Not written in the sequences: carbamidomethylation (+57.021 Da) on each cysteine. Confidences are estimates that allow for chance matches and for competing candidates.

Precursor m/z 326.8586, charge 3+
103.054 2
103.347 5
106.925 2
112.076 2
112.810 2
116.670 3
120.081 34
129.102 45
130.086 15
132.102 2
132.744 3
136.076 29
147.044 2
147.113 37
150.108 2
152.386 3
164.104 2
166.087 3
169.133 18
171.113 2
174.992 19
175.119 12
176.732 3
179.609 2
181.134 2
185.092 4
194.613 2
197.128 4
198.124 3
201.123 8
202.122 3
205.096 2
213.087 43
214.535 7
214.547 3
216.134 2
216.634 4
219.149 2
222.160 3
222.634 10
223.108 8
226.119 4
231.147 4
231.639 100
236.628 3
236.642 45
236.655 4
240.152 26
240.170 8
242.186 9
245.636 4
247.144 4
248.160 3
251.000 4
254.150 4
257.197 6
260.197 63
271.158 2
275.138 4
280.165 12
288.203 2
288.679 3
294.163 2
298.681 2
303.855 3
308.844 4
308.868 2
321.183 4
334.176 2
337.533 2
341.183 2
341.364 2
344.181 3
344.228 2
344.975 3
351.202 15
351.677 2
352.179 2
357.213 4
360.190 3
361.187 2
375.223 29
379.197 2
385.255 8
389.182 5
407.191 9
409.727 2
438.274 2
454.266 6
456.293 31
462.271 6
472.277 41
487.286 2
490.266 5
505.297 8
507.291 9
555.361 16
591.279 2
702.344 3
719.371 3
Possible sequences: {"KKSYPDLK": "99%"}
Mods: none; Calculated mass: 977.5546 Da; Backbone bonds with an ion: 6 of 7; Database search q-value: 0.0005; Residues whose order the peaks leave open: none
What each peak is:
| m/z | ion |
|---|---|
| 129.102 | b2^2 |
| 130.086 | y1-NH3 |
| 136.076 | imm(Y) |
| 147.113 | y1 |
| 164.104 | b3-NH3^2 |
| 185.092 | internal PD-CO |
| 198.124 | internal KS-H2O |
| 213.087 | internal PD |
| 216.134 | internal KS |
| 236.642 | y4^2 |
| 240.170 | b2-NH3 |
| 242.186 | y2-H2O |
| 245.636 | b4-NH3^2 |
| 254.150 | b4^2 |
| 257.197 | b2 |
| 260.197 | y2 |
| 294.163 | b5-NH3^2 |
| 321.183 | prec-NH3^3 |
| 344.228 | b3 |
| 351.677 | b6-NH3^2 |
| 357.213 | y3-H2O |
| 360.190 | b6^2 |
| 361.187 | internal KSY-H2O |
| 375.223 | y3 |
| 379.197 | internal KSY |
| 454.266 | y4-H2O |
| 472.277 | y4 |
| 490.266 | b4-NH3 |
| 507.291 | b4 |
| 702.344 | b6-NH3 |
| 719.371 | b6 |

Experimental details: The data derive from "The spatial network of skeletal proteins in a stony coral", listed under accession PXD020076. This sample is of Stylophora pistillata origin. Recorded for this sample: material: skeleton (cleaned skeletal powder); treatment: BS3 cross-linking; extract: EDTA-soluble skeletal organic matrix. Digestion protease: trypsin. Acquired on Q Exactive HF.